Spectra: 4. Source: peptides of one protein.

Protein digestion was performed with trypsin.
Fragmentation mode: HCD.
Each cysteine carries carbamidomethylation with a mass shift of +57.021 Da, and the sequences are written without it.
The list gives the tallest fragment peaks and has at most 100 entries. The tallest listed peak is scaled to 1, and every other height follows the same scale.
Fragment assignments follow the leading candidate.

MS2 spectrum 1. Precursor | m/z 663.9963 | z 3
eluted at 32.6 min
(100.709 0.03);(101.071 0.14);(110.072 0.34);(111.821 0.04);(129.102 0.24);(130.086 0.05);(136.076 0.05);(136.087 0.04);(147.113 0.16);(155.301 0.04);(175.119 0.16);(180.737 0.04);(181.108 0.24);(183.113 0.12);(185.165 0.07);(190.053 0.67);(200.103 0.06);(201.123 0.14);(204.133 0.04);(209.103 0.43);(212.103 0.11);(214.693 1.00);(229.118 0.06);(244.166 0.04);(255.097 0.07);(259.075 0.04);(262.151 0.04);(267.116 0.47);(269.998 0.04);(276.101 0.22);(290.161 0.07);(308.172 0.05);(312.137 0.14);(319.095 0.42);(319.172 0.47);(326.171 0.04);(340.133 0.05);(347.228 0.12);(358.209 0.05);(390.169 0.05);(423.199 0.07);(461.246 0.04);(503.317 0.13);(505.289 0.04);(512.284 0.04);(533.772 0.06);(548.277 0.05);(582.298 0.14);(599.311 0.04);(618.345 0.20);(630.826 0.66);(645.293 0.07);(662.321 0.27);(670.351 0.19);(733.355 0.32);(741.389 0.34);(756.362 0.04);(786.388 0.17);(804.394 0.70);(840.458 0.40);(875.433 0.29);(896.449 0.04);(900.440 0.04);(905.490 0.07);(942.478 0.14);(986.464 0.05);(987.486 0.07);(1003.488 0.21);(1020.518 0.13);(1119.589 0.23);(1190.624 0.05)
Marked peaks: 175.119 = y1, 262.151 = y2, 461.246 = y4, 548.277 = y5, 662.321 = y6, 733.355 = y7, 804.394 = y8, 875.433 = y9, 1003.488 = y10, 599.311 = b6, 670.351 = b7, 741.389 = b8, 840.458 = b9, 987.486 = b10, 645.293 = y6-NH3, 786.388 = y8-H2O, 986.464 = y10-NH3, 183.113 = b2-NH3, 756.362 = b16-H2O(2+), 101.071 = Q immonium
Best hit: KAQEAAAAVM(ox)QAAANSAQSR, confident, 99%

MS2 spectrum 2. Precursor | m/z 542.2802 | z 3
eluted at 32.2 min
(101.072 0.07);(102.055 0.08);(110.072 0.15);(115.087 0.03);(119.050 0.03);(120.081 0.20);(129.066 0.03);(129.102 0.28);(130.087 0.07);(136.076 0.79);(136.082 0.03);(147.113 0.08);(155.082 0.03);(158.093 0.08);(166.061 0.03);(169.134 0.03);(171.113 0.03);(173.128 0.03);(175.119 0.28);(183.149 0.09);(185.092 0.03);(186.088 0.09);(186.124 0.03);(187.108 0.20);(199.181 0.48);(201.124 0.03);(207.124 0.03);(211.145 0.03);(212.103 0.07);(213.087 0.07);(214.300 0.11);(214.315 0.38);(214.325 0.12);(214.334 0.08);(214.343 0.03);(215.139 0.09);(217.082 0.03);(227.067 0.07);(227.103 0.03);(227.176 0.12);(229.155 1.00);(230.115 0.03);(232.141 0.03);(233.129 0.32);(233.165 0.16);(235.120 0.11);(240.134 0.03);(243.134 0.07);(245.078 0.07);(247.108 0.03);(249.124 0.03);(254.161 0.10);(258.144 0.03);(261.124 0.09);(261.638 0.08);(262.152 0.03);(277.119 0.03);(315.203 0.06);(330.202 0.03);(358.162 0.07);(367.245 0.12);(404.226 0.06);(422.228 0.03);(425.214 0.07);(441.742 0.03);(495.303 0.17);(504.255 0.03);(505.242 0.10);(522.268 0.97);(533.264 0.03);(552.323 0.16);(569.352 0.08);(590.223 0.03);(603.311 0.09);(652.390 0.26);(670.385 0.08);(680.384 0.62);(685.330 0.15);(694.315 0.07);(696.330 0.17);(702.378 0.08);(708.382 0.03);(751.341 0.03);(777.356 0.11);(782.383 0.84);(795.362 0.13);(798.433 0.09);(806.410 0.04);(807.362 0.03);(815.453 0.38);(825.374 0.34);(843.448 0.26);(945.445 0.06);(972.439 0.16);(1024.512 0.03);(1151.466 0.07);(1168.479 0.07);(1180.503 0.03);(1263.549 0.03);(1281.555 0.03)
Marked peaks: 175.119 = y1, 262.152 = y2, 425.214 = y3, 522.268 = y4, 261.638 = y4(2+), 685.330 = y5, 782.383 = y6, 945.445 = y7, 254.161 = b2, 367.245 = b3, 495.303 = b4, 552.323 = b5, 680.384 = b6, 843.448 = b7, 422.228 = b7(2+), 158.093 = y1-NH3, 504.255 = y4-H2O, 505.242 = y4-NH3, 652.390 = a6, 815.453 = a7, 101.072 = Q immonium, 136.076 = Y immonium
Best hit: RPIQGQYPYPYSR, confident, 99%

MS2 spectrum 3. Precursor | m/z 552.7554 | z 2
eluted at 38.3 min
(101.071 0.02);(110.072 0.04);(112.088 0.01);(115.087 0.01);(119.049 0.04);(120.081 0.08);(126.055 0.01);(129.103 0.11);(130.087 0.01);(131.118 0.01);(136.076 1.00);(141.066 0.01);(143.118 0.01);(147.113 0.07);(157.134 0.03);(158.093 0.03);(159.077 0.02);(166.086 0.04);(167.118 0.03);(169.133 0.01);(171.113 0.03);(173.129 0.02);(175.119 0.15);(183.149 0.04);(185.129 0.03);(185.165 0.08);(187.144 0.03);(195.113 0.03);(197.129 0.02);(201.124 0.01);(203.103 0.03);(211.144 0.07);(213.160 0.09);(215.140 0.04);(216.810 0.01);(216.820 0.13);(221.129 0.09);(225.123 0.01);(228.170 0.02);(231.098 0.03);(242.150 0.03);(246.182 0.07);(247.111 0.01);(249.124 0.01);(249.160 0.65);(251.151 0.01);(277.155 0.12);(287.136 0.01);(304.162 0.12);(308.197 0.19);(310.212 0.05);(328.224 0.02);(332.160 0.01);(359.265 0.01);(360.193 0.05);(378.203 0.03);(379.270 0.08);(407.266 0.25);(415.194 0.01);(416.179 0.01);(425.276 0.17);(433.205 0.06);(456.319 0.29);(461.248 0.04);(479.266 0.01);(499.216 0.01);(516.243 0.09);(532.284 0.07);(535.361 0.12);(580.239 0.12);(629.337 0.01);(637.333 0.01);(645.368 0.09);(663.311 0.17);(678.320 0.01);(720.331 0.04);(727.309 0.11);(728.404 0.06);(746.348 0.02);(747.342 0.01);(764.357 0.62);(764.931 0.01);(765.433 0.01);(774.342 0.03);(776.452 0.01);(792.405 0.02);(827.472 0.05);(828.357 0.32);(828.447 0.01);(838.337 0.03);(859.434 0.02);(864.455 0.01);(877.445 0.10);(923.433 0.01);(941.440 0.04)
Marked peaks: 175.119 = y1, 304.162 = y2, 433.205 = y3, 580.239 = y4, 727.309 = y5, 828.357 = y6, 941.440 = y7, 277.155 = b2, 378.203 = b3, 158.093 = y1-NH3, 287.136 = y2-NH3, 415.194 = y3-H2O, 416.179 = y3-NH3, 516.243 = y4-CH4SO, 663.311 = y5-CH4SO, 764.357 = y6-CH4SO, 877.445 = y7-CH4SO, 923.433 = y7-H2O, 360.193 = b3-H2O, 249.160 = a2, 187.144 = int LT-CO, 197.129 = int LT-H2O, 215.140 = int LT, 221.129 = int TF-CO, 249.124 = int TF, 112.088 = R-NH3 immonium, 120.081 = F immonium, 136.076 = Y immonium
Best hit: YLTFM(ox)EER, confident, 99%

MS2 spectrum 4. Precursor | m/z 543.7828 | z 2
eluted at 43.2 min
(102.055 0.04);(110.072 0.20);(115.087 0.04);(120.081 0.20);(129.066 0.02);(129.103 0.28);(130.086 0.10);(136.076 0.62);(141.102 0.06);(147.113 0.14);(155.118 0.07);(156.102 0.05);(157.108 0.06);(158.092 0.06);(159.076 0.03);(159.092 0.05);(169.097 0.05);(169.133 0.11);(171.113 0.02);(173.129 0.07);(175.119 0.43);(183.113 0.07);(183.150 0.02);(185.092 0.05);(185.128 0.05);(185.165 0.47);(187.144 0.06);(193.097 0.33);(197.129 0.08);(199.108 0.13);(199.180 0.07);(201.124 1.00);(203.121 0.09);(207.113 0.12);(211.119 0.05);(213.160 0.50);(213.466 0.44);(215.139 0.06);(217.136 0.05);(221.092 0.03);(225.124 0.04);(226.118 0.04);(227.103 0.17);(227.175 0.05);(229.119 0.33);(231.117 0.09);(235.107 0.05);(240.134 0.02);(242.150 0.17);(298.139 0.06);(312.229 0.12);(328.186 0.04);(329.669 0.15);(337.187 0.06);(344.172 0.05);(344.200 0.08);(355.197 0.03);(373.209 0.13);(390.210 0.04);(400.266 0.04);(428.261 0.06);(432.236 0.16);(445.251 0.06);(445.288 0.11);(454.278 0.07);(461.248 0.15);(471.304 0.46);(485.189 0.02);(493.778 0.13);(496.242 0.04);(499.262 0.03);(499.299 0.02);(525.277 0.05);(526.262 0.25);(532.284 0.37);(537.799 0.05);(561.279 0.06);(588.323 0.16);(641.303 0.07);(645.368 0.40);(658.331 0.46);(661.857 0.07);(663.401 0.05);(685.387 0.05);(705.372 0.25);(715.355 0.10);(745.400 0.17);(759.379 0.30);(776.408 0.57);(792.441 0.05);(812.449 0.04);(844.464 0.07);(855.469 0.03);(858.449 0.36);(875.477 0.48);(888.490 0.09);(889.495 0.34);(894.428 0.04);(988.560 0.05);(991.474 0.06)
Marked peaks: 175.119 = y1, 432.236 = y3, 561.279 = y4, 658.331 = y5, 329.669 = y5(2+), 759.379 = y6, 858.449 = y7, 229.119 = b2, 328.186 = b3, 157.108 = y1-H2O, 158.092 = y1-NH3, 344.172 = y2-NH3, 641.303 = y5-NH3, 894.428 = b8-H2O, 201.124 = a2, 298.139 = int PEA, 102.055 = E immonium, 159.092 = W immonium
Best hit: DIVTPEAWR, confident, 99%
Likely also present: VLVMLAAQSR (2+, m/z 544.32): 213.160 = b2, 312.229 = b3, 390.210 = y3, 461.248 = y4, 532.284 = y5, 645.368 = y6, 776.408 = y7, 875.477 = y8, 988.560 = y9

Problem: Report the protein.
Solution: AT-rich interactive domain-containing protein 1B (ARID1B, Q8NFD5, Homo sapiens).